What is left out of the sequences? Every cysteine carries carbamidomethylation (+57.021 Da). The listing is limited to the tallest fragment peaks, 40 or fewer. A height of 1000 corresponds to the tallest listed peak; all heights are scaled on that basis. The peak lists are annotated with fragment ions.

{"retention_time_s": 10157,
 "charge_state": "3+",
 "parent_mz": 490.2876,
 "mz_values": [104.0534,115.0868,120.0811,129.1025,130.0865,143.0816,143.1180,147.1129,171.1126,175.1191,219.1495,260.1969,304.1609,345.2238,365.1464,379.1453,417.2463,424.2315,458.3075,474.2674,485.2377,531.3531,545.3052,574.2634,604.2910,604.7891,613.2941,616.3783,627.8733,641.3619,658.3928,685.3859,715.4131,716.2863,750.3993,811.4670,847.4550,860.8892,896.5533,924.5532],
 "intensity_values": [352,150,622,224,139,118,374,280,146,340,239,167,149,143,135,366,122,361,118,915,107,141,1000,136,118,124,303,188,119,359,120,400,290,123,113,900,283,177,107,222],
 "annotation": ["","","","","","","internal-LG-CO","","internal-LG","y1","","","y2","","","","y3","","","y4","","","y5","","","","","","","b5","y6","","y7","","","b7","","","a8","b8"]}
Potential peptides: {"LRLEELGLAGLER": "confident"}
Monoisotopic mass: 1467.8409 Da; Precursor error: +0.0 ppm; Bonds covered: 8 of 12; Observed mass: 1467.841 Da

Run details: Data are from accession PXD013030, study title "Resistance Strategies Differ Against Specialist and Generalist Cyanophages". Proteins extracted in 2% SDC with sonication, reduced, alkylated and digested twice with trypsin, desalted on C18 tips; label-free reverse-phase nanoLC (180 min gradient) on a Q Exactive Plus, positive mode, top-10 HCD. Conditions of this sample: organism: Synechococcus; treatment: cyanophage infection. Proteolysis: trypsin. Fragmentation | HCD.